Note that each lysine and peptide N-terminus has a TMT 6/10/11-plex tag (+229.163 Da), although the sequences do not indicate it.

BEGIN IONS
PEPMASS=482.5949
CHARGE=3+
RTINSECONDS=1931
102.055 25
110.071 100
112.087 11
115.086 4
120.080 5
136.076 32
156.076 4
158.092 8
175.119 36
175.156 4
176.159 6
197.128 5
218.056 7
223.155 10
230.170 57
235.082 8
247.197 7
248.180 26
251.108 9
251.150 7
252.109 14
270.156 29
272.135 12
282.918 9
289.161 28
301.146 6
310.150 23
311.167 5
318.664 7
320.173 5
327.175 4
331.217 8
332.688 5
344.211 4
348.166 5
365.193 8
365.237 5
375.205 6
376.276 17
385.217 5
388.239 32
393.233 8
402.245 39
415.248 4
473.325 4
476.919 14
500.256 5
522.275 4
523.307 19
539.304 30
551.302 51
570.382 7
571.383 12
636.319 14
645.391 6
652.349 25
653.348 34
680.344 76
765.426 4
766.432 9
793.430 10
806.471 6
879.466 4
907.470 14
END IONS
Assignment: TGYEINHINR
Est. probability: 99%
Also possible: none close
Formula: C60[13C]4H101N18[15N]O19 | Theoretical neutral mass: 1444.7626 Da | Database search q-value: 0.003 | Observed mass: 1444.763 Da
Explained peaks: 110.071 is imm(H) | 680.344 is b_4 | 230.170 is cleaved tag | 551.302 is b_3 | 402.245 is y_3 | 175.119 is y_1 | 653.348 is y_5 | 388.239 is b_2 | 136.076 is imm(Y) | 539.304 is y_4 | 270.156 is y_4^2 | 289.161 is y_2 | 652.349 is a_4 | 102.055 is imm(E) | 523.307 is a_3 | 476.919 is prec-NH3^3 | 907.470 is b_6 | 636.319 is y_5-NH3 | 252.109 is internal NH | 272.135 is y_2-NH3 | 112.087 is imm(R-NH3) | 223.155 is internal HI-CO | 793.430 is b_5 | 766.432 is y_6 | 158.092 is y_1-NH3 | 331.217 is b_1 | 365.193 is internal INH | 251.150 is internal HI | 318.664 is y_5-NH3^2 | 375.205 is y_6-NH3^2 | 385.217 is y_3-NH3 | 522.275 is y_4-NH3 | 327.175 is y_5^2

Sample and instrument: The origin of the sample is Plasmodium falciparum. Protease used: trypsin.